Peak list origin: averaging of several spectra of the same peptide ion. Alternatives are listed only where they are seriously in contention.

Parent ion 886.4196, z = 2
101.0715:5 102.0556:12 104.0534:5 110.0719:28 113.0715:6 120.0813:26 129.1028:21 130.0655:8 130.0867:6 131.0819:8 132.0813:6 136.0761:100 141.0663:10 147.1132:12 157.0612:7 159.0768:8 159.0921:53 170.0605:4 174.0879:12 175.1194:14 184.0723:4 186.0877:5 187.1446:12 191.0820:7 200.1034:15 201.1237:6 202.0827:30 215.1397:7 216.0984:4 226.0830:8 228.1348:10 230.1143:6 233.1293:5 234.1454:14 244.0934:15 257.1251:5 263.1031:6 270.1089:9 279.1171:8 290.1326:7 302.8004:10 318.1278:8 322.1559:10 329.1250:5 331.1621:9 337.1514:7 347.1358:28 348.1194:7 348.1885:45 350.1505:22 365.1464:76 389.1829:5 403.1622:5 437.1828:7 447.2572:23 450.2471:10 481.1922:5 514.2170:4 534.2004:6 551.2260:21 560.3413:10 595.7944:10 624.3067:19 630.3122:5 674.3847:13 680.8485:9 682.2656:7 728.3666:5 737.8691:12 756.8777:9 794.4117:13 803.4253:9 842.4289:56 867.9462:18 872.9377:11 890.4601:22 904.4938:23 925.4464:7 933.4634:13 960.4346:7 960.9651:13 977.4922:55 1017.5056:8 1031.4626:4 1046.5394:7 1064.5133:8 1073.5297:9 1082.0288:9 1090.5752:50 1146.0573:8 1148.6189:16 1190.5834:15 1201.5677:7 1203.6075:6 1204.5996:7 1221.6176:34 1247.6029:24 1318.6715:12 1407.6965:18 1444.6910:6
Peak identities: 147.1132 y1; 234.1454 y2; 348.1885 y3; 447.2572 y4; 560.3413 y5; 674.3847 y6; 803.4253 y7; 890.4601 y8; 977.4922 y9; 1090.5752 y10; 1221.6176 y11; 1407.6965 y12; 202.0827 b2; 365.1464 b3; 551.2260 b4; 682.2656 b5; 129.1028 y1-H2O; 130.0867 y1-NH3; 331.1621 y3-NH3; 1203.6075 y11-H2O; 1204.5996 y11-NH3; 184.0723 b2-H2O; 347.1358 b3-H2O; 348.1194 b3-NH3; 534.2004 b4-NH3; 174.0879 a2; 337.1514 a3; 201.1237 int(LS); 216.0984 int(EN-CO); 226.0830 int(EN-H2O); 228.1348 int(NL); 244.0934 int(EN); 290.1326 int(WM-CO); 318.1278 int(WM); 322.1559 int(YW-CO); 350.1505 int(YW); 437.1828 int(SYW); 481.1922 int(YWM); 102.0556 immonium E; 104.0534 immonium M; 136.0761 immonium Y; 159.0921 immonium W
Peptide: NSYWMLSSENLVNSK 0.99
Mods: none
Molecular formula: C77H118N20O26S
Calculated mass: 1770.8247 Da
Backbone bonds with an ion: 13 of 14
Stretches of unproven order: N1-S2

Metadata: Organism: Escherichia coli. Fragmentation was carried out by HCD.